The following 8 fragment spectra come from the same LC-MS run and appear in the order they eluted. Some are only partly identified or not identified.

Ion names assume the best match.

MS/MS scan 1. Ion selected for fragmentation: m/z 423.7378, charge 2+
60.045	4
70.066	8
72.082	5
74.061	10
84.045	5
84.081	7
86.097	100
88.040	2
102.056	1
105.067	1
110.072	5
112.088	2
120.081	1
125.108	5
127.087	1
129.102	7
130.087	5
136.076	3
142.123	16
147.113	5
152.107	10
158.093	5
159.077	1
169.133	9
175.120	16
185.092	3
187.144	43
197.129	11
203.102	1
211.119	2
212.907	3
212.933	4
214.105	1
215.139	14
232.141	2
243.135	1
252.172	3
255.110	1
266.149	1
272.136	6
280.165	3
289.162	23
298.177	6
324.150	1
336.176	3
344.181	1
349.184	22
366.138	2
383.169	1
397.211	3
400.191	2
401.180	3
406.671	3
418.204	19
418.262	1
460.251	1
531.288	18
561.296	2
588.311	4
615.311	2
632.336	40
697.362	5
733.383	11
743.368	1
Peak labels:
175.120 y1
289.162 y2
418.204 y3
531.288 y4
266.149 y4^2
632.336 y5
733.383 y6
215.139 b2
158.093 y1-NH3
272.136 y2-NH3
400.191 y3-H2O
401.180 y3-NH3
615.311 y5-NH3
197.129 b2-H2O
298.177 b3-H2O
187.144 a2
185.092 int. TT-H2O
203.102 int. TT
243.135 int. LE
344.181 int. TLE
74.061 imm T
84.045 imm E-H2O
86.097 imm L/I
102.056 imm E
112.088 imm R-NH3
Potential peptides:
- LTTLENR (strong)

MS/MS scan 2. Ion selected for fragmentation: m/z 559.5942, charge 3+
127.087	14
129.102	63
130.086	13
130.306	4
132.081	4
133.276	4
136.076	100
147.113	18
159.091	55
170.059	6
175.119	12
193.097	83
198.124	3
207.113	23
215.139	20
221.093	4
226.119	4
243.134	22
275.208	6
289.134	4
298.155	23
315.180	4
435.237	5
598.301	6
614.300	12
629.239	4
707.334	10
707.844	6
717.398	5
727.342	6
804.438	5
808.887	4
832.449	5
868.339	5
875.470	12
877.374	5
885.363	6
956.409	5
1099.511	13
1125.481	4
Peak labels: none
Potential peptides: unknown

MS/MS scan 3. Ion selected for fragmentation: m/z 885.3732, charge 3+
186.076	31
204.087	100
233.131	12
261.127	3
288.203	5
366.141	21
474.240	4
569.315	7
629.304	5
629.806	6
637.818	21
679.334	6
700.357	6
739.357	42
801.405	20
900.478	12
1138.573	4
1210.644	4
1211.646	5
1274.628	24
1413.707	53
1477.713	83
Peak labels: none
Potential peptides: none found

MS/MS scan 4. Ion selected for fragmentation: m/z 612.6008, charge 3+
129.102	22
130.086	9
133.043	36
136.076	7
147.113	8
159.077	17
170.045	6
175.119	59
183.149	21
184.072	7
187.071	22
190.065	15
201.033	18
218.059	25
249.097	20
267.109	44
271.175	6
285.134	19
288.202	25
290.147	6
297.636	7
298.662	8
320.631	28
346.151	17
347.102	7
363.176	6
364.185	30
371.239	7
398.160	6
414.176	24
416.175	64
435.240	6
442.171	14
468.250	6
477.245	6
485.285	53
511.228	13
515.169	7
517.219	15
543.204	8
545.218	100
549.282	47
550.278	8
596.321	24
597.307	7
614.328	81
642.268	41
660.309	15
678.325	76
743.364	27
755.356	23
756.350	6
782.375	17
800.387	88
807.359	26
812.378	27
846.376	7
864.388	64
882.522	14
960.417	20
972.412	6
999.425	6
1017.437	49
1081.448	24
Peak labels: none
Potential peptides: none found

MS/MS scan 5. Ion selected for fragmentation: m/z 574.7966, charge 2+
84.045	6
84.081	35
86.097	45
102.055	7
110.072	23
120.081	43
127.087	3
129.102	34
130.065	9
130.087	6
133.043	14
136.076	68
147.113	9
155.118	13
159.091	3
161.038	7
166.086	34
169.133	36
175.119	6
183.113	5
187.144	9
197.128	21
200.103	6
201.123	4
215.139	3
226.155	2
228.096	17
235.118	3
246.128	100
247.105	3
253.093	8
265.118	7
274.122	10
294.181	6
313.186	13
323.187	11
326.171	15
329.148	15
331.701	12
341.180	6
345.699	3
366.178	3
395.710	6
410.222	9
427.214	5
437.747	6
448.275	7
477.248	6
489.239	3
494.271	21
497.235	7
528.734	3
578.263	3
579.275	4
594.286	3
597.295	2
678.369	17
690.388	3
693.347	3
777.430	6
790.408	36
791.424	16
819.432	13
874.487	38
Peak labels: none
Potential peptides: no confident match

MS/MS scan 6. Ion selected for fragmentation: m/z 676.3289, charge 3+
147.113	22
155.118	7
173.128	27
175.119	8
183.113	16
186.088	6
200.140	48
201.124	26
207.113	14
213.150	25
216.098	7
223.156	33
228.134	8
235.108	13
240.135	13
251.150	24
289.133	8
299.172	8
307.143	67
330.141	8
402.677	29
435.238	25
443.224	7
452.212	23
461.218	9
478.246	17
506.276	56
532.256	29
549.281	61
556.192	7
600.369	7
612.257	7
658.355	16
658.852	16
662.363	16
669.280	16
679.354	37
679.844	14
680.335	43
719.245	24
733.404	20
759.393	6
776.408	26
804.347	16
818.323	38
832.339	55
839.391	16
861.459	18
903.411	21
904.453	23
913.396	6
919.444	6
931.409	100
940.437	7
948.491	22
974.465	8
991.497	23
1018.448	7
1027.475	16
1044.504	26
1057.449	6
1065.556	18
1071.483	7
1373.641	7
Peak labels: none
Potential peptides: unknown

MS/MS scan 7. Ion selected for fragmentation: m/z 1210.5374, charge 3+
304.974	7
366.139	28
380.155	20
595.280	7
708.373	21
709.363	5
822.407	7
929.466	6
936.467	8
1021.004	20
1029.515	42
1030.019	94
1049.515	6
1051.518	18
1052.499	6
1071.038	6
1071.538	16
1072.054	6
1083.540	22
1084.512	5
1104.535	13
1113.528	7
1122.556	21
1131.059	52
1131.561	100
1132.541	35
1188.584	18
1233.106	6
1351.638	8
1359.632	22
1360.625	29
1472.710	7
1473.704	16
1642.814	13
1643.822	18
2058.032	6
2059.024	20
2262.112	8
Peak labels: none
Potential peptides: none found

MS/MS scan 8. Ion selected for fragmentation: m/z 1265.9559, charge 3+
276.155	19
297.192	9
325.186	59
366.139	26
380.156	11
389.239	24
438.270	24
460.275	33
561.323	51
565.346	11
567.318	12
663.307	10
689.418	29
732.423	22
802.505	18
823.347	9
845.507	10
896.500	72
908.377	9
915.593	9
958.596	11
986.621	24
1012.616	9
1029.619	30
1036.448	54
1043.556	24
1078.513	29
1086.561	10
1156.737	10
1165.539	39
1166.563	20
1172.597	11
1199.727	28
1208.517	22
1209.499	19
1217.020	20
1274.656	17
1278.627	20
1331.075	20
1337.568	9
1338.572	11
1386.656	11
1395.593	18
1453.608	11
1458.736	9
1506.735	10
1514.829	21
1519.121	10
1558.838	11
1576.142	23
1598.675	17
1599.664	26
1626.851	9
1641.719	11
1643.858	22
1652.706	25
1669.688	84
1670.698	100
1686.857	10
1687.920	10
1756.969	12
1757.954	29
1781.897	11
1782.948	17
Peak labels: none
Potential peptides: not identified

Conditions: The specimen is from Dreissena polymorpha. enzyme=trypsin. Mass spectrometer used: Q Exactive HF.